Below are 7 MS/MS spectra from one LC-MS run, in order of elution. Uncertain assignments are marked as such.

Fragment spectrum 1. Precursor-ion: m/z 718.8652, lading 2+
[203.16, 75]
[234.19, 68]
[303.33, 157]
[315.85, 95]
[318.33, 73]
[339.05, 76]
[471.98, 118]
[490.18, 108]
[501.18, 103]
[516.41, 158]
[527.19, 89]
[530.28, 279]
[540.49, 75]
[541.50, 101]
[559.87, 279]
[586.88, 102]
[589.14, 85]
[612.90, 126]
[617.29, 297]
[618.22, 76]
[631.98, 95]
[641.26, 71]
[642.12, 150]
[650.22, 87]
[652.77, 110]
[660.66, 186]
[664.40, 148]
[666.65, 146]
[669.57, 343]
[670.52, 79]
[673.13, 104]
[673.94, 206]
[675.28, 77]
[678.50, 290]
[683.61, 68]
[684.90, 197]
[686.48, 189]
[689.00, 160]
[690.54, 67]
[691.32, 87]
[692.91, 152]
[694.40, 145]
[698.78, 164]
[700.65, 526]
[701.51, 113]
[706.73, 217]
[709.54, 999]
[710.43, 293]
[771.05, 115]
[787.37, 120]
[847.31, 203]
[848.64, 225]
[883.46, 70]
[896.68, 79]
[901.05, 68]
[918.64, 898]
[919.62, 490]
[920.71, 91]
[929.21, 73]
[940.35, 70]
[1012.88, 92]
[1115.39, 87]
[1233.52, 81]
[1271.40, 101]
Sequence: MADSIAESTGAVKR isolated at M+1
Estimated probability: 0.99
Fragment annotation:
[203.16, 75] "b2"
[234.19, 68] "?"
[303.33, 157] "y2"
[315.85, 95] "?"
[318.33, 73] "b3"
[339.05, 76] "?"
[471.98, 118] "?"
[490.18, 108] "a5"
[501.18, 103] "?"
[516.41, 158] "y10^2"
[527.19, 89] "?"
[530.28, 279] "y5"
[540.49, 75] "?"
[541.50, 101] "?"
[559.87, 279] "y11^2"
[586.88, 102] "?"
[589.14, 85] "b6"
[612.90, 126] "?"
[617.29, 297] "y12^2"
[618.22, 76] "?"
[631.98, 95] "?"
[641.26, 71] "?"
[642.12, 150] "?"
[650.22, 87] "?"
[652.77, 110] "y13^2"
[660.66, 186] "?"
[664.40, 148] "?"
[666.65, 146] "?"
[669.57, 343] "?"
[670.52, 79] "?"
[673.13, 104] "?"
[673.94, 206] "?"
[675.28, 77] "?"
[678.50, 290] "?"
[683.61, 68] "?"
[684.90, 197] "?"
[686.48, 189] "?"
[689.00, 160] "?"
[690.54, 67] "?"
[691.32, 87] "?"
[692.91, 152] "?"
[694.40, 145] "?"
[698.78, 164] "?"
[700.65, 526] "?"
[701.51, 113] "?"
[706.73, 217] "?"
[709.54, 999] "p-H2O^2"
[710.43, 293] "?"
[771.05, 115] "?"
[787.37, 120] "b8-H2O"
[847.31, 203] "y8"
[848.64, 225] "?"
[883.46, 70] "?"
[896.68, 79] "?"
[901.05, 68] "?"
[918.64, 898] "y9"
[919.62, 490] "y9+i"
[920.71, 91] "?"
[929.21, 73] "?"
[940.35, 70] "?"
[1012.88, 92] "?"
[1115.39, 87] "b12-H2O"
[1233.52, 81] "y12"
[1271.40, 101] "?"

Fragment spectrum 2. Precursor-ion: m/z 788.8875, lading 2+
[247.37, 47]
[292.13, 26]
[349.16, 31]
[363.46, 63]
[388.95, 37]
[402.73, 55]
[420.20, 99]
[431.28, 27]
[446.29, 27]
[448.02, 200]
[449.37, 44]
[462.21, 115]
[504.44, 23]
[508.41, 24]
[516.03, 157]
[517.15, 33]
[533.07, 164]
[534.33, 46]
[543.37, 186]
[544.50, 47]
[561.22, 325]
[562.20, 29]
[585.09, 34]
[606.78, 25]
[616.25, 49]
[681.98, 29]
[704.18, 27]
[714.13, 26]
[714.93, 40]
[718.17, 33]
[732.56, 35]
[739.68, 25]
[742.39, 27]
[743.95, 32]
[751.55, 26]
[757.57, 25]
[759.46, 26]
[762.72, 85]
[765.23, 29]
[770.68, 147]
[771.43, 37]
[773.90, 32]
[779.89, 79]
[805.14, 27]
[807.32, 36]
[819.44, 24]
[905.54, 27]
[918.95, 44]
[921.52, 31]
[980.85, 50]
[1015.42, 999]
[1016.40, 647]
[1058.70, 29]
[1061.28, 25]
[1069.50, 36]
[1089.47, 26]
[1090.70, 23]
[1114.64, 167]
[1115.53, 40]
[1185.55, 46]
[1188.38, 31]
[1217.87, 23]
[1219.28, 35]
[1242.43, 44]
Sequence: IGYGAVPEQDASPSGK isolated at M+1
Estimated probability: 0.85
Other possibilities: none of these (prob. 0.15)
Fragment annotation:
[247.37, 47] "?"
[292.13, 26] "?"
[349.16, 31] "?"
[363.46, 63] "?"
[388.95, 37] "?"
[402.73, 55] "?"
[420.20, 99] "?"
[431.28, 27] "?"
[446.29, 27] "?"
[448.02, 200] "?"
[449.37, 44] "?"
[462.21, 115] "b5"
[504.44, 23] "?"
[508.41, 24] "?"
[516.03, 157] "?"
[517.15, 33] "?"
[533.07, 164] "?"
[534.33, 46] "?"
[543.37, 186] "b6-H2O"
[544.50, 47] "b6-H2O+i"
[561.22, 325] "b6"
[562.20, 29] "b6+i"
[585.09, 34] "?"
[606.78, 25] "?"
[616.25, 49] "?"
[681.98, 29] "?"
[704.18, 27] "?"
[714.13, 26] "?"
[714.93, 40] "?"
[718.17, 33] "?"
[732.56, 35] "?"
[739.68, 25] "?"
[742.39, 27] "?"
[743.95, 32] "?"
[751.55, 26] "?"
[757.57, 25] "?"
[759.46, 26] "?"
[762.72, 85] "?"
[765.23, 29] "?"
[770.68, 147] "?"
[771.43, 37] "y8-H2O"
[773.90, 32] "?"
[779.89, 79] "?"
[805.14, 27] "?"
[807.32, 36] "?"
[819.44, 24] "?"
[905.54, 27] "?"
[918.95, 44] "?"
[921.52, 31] "?"
[980.85, 50] "?"
[1015.42, 999] "y10"
[1016.40, 647] "y10+i"
[1058.70, 29] "?"
[1061.28, 25] "?"
[1069.50, 36] "?"
[1089.47, 26] "?"
[1090.70, 23] "?"
[1114.64, 167] "y11"
[1115.53, 40] "y11+i"
[1185.55, 46] "y12"
[1188.38, 31] "?"
[1217.87, 23] "?"
[1219.28, 35] "?"
[1242.43, 44] "?"

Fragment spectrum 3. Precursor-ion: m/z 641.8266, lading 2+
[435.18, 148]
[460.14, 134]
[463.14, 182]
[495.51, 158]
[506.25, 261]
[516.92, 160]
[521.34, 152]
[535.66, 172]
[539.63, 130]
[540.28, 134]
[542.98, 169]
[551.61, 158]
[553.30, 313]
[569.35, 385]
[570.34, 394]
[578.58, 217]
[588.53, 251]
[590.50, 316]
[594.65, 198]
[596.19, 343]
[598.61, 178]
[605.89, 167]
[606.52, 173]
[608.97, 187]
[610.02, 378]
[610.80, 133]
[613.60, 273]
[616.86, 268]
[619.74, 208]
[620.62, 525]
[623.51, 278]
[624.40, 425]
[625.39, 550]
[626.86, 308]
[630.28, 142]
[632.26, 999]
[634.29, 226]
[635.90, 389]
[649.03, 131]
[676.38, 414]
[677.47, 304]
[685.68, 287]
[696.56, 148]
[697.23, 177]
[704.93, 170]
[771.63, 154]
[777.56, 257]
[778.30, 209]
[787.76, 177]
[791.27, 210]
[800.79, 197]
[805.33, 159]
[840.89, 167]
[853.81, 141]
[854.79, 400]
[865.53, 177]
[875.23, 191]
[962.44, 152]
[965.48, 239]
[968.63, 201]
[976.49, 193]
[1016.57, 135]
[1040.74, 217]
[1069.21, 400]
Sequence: IVTEYGIAEMR isolated at M+1
Estimated probability: 0.98
Fragment annotation:
[435.18, 148] "y3"
[460.14, 134] "?"
[463.14, 182] "?"
[495.51, 158] "?"
[506.25, 261] "y4"
[516.92, 160] "?"
[521.34, 152] "?"
[535.66, 172] "?"
[539.63, 130] "?"
[540.28, 134] "?"
[542.98, 169] "?"
[551.61, 158] "?"
[553.30, 313] "?"
[569.35, 385] "?"
[570.34, 394] "?"
[578.58, 217] "?"
[588.53, 251] "?"
[590.50, 316] "?"
[594.65, 198] "?"
[596.19, 343] "?"
[598.61, 178] "?"
[605.89, 167] "?"
[606.52, 173] "b5"
[608.97, 187] "?"
[610.02, 378] "?"
[610.80, 133] "?"
[613.60, 273] "?"
[616.86, 268] "?"
[619.74, 208] "?"
[620.62, 525] "?"
[623.51, 278] "?"
[624.40, 425] "?"
[625.39, 550] "?"
[626.86, 308] "?"
[630.28, 142] "?"
[632.26, 999] "p-H2O^2"
[634.29, 226] "?"
[635.90, 389] "?"
[649.03, 131] "?"
[676.38, 414] "y6"
[677.47, 304] "?"
[685.68, 287] "?"
[696.56, 148] "?"
[697.23, 177] "?"
[704.93, 170] "?"
[771.63, 154] "?"
[777.56, 257] "?"
[778.30, 209] "?"
[787.76, 177] "?"
[791.27, 210] "?"
[800.79, 197] "?"
[805.33, 159] "?"
[840.89, 167] "?"
[853.81, 141] "?"
[854.79, 400] "?"
[865.53, 177] "?"
[875.23, 191] "?"
[962.44, 152] "?"
[965.48, 239] "?"
[968.63, 201] "y8"
[976.49, 193] "b9"
[1016.57, 135] "?"
[1040.74, 217] "?"
[1069.21, 400] "?"

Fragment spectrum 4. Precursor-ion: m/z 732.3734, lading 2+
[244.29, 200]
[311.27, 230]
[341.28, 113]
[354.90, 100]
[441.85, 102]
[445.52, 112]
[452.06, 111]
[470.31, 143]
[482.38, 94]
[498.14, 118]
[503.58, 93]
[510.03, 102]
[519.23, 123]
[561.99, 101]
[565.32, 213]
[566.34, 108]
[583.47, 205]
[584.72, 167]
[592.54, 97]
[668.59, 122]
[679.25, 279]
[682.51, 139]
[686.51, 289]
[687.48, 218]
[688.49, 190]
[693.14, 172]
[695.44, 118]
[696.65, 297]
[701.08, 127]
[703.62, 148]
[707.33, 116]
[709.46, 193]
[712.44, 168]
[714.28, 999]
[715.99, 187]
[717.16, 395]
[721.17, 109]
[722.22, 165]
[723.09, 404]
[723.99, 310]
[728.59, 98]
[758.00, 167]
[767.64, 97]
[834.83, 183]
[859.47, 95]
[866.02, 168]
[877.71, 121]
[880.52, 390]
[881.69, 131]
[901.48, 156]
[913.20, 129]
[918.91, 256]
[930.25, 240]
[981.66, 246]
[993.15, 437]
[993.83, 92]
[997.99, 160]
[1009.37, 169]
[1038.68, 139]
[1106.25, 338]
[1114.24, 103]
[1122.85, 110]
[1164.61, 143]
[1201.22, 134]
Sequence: EGAVLIDMTTTSPK isolated at M+1
Estimated probability: 0.45
Other possibilities: none of these (prob. 0.55)
Fragment annotation:
[244.29, 200] "y2"
[311.27, 230] "?"
[341.28, 113] "?"
[354.90, 100] "?"
[441.85, 102] "?"
[445.52, 112] "?"
[452.06, 111] "b5-H2O"
[470.31, 143] "b5"
[482.38, 94] "?"
[498.14, 118] "?"
[503.58, 93] "?"
[510.03, 102] "?"
[519.23, 123] "?"
[561.99, 101] "?"
[565.32, 213] "b6-H2O"
[566.34, 108] "?"
[583.47, 205] "b6"
[584.72, 167] "?"
[592.54, 97] "?"
[668.59, 122] "?"
[679.25, 279] "?"
[682.51, 139] "?"
[686.51, 289] "?"
[687.48, 218] "?"
[688.49, 190] "?"
[693.14, 172] "?"
[695.44, 118] "?"
[696.65, 297] "?"
[701.08, 127] "?"
[703.62, 148] "?"
[707.33, 116] "?"
[709.46, 193] "?"
[712.44, 168] "?"
[714.28, 999] "?"
[715.99, 187] "?"
[717.16, 395] "?"
[721.17, 109] "?"
[722.22, 165] "?"
[723.09, 404] "p-H2O^2"
[723.99, 310] "?"
[728.59, 98] "?"
[758.00, 167] "?"
[767.64, 97] "?"
[834.83, 183] "?"
[859.47, 95] "?"
[866.02, 168] "?"
[877.71, 121] "?"
[880.52, 390] "y8"
[881.69, 131] "y8+i"
[901.48, 156] "?"
[913.20, 129] "?"
[918.91, 256] "?"
[930.25, 240] "b9"
[981.66, 246] "?"
[993.15, 437] "y9"
[993.83, 92] "?"
[997.99, 160] "?"
[1009.37, 169] "?"
[1038.68, 139] "?"
[1106.25, 338] "y10"
[1114.24, 103] "?"
[1122.85, 110] "?"
[1164.61, 143] "?"
[1201.22, 134] "?"

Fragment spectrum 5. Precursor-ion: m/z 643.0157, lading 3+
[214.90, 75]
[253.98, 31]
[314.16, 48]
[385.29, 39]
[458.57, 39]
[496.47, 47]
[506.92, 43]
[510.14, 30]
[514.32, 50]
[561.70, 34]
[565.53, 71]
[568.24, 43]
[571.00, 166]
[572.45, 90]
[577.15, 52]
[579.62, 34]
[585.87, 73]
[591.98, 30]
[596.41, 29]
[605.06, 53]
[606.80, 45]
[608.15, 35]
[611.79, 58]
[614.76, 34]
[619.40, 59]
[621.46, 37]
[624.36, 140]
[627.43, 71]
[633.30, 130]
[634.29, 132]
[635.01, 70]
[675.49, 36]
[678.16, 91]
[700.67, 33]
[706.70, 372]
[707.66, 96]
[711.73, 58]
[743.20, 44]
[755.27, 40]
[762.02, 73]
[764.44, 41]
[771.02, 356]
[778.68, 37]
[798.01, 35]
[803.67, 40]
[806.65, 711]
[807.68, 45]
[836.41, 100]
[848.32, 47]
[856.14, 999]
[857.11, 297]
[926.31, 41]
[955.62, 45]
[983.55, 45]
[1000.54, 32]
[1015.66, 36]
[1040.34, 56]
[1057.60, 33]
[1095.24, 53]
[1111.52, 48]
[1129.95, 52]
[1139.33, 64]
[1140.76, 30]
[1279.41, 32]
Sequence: TLVAEGATLNLPKEPESR isolated at M+2
Estimated probability: 0.85
Other possibilities: none of these (prob. 0.15)
Fragment annotation:
[214.90, 75] "b2"
[253.98, 31] "?"
[314.16, 48] "b3"
[385.29, 39] "?"
[458.57, 39] "?"
[496.47, 47] "?"
[506.92, 43] "?"
[510.14, 30] "?"
[514.32, 50] "?"
[561.70, 34] "?"
[565.53, 71] "?"
[568.24, 43] "?"
[571.00, 166] "b6"
[572.45, 90] "?"
[577.15, 52] "?"
[579.62, 34] "?"
[585.87, 73] "?"
[591.98, 30] "?"
[596.41, 29] "?"
[605.06, 53] "?"
[606.80, 45] "?"
[608.15, 35] "?"
[611.79, 58] "?"
[614.76, 34] "?"
[619.40, 59] "?"
[621.46, 37] "?"
[624.36, 140] "?"
[627.43, 71] "?"
[633.30, 130] "y11-H2O^2"
[634.29, 132] "?"
[635.01, 70] "?"
[675.49, 36] "?"
[678.16, 91] "y12^2"
[700.67, 33] "?"
[706.70, 372] "y13^2"
[707.66, 96] "?"
[711.73, 58] "?"
[743.20, 44] "b8"
[755.27, 40] "?"
[762.02, 73] "?"
[764.44, 41] "?"
[771.02, 356] "y14^2"
[778.68, 37] "?"
[798.01, 35] "?"
[803.67, 40] "?"
[806.65, 711] "y15^2"
[807.68, 45] "?"
[836.41, 100] "?"
[848.32, 47] "?"
[856.14, 999] "b9 or y16^2"
[857.11, 297] "?"
[926.31, 41] "?"
[955.62, 45] "?"
[983.55, 45] "?"
[1000.54, 32] "?"
[1015.66, 36] "?"
[1040.34, 56] "?"
[1057.60, 33] "?"
[1095.24, 53] "?"
[1111.52, 48] "?"
[1129.95, 52] "?"
[1139.33, 64] "?"
[1140.76, 30] "?"
[1279.41, 32] "?"

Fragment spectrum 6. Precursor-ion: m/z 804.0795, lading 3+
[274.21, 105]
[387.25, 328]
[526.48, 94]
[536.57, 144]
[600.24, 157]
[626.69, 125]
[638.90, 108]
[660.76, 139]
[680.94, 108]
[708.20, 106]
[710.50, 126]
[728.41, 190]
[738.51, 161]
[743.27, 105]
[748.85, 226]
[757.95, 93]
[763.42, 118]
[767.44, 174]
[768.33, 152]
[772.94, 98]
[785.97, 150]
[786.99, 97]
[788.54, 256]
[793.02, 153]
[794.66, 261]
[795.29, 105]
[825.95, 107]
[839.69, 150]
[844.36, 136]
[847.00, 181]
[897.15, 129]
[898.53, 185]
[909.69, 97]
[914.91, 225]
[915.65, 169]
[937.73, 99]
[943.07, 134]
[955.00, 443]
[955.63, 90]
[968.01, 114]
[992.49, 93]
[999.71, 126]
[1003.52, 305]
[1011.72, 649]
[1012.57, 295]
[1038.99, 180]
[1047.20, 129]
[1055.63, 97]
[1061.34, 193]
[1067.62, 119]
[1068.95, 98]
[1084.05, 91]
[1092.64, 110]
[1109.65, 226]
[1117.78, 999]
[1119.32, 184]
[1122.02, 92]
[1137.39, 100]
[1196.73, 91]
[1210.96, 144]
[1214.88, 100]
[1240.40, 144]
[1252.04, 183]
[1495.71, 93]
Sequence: VYFTAEEAKAAAEN(+0.98)GEEVILVR
Estimated probability: 0.35
Other possibilities: none of these (prob. 0.65)
Fragment annotation:
[274.21, 105] "y2"
[387.25, 328] "y3"
[526.48, 94] "?"
[536.57, 144] "?"
[600.24, 157] "?"
[626.69, 125] "b12^2"
[638.90, 108] "?"
[660.76, 139] "?"
[680.94, 108] "?"
[708.20, 106] "?"
[710.50, 126] "y6-H2O"
[728.41, 190] "y6"
[738.51, 161] "?"
[743.27, 105] "?"
[748.85, 226] "b14^2"
[757.95, 93] "?"
[763.42, 118] "?"
[767.44, 174] "?"
[768.33, 152] "?"
[772.94, 98] "?"
[785.97, 150] "y15^2"
[786.99, 97] "?"
[788.54, 256] "?"
[793.02, 153] "?"
[794.66, 261] "?"
[795.29, 105] "?"
[825.95, 107] "?"
[839.69, 150] "?"
[844.36, 136] "?"
[847.00, 181] "?"
[897.15, 129] "?"
[898.53, 185] "?"
[909.69, 97] "?"
[914.91, 225] "y17^2"
[915.65, 169] "?"
[937.73, 99] "?"
[943.07, 134] "?"
[955.00, 443] "?"
[955.63, 90] "?"
[968.01, 114] "?"
[992.49, 93] "?"
[999.71, 126] "?"
[1003.52, 305] "b19-H2O^2"
[1011.72, 649] "?"
[1012.57, 295] "?"
[1038.99, 180] "?"
[1047.20, 129] "?"
[1055.63, 97] "?"
[1061.34, 193] "?"
[1067.62, 119] "?"
[1068.95, 98] "b20^2"
[1084.05, 91] "?"
[1092.64, 110] "?"
[1109.65, 226] "b21-H2O^2"
[1117.78, 999] "?"
[1119.32, 184] "?"
[1122.02, 92] "?"
[1137.39, 100] "?"
[1196.73, 91] "?"
[1210.96, 144] "?"
[1214.88, 100] "?"
[1240.40, 144] "?"
[1252.04, 183] "?"
[1495.71, 93] "?"

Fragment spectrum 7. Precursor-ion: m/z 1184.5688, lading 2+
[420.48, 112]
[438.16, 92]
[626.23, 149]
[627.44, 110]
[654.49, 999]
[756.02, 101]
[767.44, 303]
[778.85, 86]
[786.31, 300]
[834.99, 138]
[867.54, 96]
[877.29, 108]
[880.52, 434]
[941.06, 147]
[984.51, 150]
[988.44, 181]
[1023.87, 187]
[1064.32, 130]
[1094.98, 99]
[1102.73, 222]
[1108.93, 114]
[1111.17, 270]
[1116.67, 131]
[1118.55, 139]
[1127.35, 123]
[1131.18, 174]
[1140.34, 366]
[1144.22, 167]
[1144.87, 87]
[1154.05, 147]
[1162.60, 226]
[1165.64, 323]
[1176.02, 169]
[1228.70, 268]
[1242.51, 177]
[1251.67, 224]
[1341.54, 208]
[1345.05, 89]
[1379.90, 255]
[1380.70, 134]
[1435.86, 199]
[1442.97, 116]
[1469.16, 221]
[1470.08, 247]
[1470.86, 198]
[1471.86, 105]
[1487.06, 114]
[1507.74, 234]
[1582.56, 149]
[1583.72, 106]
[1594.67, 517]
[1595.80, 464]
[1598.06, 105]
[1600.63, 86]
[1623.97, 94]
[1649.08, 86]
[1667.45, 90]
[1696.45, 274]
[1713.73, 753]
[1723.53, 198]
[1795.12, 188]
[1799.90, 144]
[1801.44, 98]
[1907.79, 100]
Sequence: QMAELAESQQELELLSEQYK isolated at M+1
Estimated probability: 0.99
Fragment annotation:
[420.48, 112] "?"
[438.16, 92] "y3"
[626.23, 149] "b6-H2O"
[627.44, 110] "?"
[654.49, 999] "y5"
[756.02, 101] "?"
[767.44, 303] "y6"
[778.85, 86] "?"
[786.31, 300] "?"
[834.99, 138] "?"
[867.54, 96] "?"
[877.29, 108] "?"
[880.52, 434] "y7"
[941.06, 147] "?"
[984.51, 150] "?"
[988.44, 181] "b9"
[1023.87, 187] "?"
[1064.32, 130] "?"
[1094.98, 99] "?"
[1102.73, 222] "?"
[1108.93, 114] "?"
[1111.17, 270] "?"
[1116.67, 131] "b10"
[1118.55, 139] "?"
[1127.35, 123] "?"
[1131.18, 174] "?"
[1140.34, 366] "?"
[1144.22, 167] "?"
[1144.87, 87] "?"
[1154.05, 147] "?"
[1162.60, 226] "?"
[1165.64, 323] "?"
[1176.02, 169] "?"
[1228.70, 268] "?"
[1242.51, 177] "?"
[1251.67, 224] "y10"
[1341.54, 208] "b12-NH3"
[1345.05, 89] "?"
[1379.90, 255] "y11"
[1380.70, 134] "?"
[1435.86, 199] "?"
[1442.97, 116] "?"
[1469.16, 221] "?"
[1470.08, 247] "?"
[1470.86, 198] "?"
[1471.86, 105] "?"
[1487.06, 114] "?"
[1507.74, 234] "y12"
[1582.56, 149] "?"
[1583.72, 106] "?"
[1594.67, 517] "y13"
[1595.80, 464] "y13+i"
[1598.06, 105] "?"
[1600.63, 86] "b14"
[1623.97, 94] "?"
[1649.08, 86] "?"
[1667.45, 90] "?"
[1696.45, 274] "?"
[1713.73, 753] "b15"
[1723.53, 198] "?"
[1795.12, 188] "y15"
[1799.90, 144] "?"
[1801.44, 98] "?"
[1907.79, 100] "y16"

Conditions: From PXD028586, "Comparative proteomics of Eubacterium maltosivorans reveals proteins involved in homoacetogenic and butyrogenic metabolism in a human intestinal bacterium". In terms of species, the sample is from Eubacterium maltosivorans. Eubacterium maltosivorans, a human intestinal acetogen, was grown on lactate plus acetate, on H2/CO2, or on glucose to find proteins involved in lactate use and in the Wood-Ljungdahl pathway. Cell proteomes from each growth condition (three biological replicates each) were compared. The sample: material: cells; time: late exponential phase. Peptides were generated by digestion with trypsin. Run on LTQ Orbitrap, fragmented with CID. Expect fragment mass errors of up to 0.5 m/z.